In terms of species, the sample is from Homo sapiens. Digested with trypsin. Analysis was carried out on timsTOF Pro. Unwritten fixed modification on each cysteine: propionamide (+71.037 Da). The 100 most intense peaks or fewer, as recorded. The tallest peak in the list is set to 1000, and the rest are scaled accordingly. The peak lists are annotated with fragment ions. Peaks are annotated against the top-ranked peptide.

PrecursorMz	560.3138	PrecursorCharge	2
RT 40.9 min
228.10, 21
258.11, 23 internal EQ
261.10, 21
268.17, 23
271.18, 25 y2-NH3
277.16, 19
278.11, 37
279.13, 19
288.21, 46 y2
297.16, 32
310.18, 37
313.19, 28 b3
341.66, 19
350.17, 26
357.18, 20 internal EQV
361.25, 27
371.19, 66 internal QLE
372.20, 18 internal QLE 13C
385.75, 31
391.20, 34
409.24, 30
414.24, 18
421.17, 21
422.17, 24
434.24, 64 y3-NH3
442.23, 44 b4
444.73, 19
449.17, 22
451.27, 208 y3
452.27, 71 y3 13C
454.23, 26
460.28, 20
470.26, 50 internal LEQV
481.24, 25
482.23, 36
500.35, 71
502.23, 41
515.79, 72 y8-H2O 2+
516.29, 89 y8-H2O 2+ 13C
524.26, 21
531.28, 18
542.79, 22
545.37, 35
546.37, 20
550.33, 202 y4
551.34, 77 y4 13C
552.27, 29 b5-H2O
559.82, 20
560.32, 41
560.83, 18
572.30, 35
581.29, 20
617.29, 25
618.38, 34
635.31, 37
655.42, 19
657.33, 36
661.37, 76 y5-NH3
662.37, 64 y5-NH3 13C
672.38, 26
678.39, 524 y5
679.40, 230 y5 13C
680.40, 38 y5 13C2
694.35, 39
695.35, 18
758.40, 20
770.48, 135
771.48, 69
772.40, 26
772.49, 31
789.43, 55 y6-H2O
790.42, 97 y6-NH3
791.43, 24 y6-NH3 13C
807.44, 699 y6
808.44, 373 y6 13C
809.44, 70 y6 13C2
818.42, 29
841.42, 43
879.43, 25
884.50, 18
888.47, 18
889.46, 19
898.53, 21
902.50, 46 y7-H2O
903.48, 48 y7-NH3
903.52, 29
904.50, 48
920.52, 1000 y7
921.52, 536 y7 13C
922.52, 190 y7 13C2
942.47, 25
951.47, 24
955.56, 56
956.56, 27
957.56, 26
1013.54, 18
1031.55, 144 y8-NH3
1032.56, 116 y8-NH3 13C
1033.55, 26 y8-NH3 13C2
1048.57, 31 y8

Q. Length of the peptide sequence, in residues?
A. 9 residues in total.

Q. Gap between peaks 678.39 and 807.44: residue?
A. A difference of 129.05 is observed; it matches glutamate (E), residue mass 129.04.

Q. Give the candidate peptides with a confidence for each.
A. AQLEQVYIR
Probability: 99%

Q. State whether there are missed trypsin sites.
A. No, none.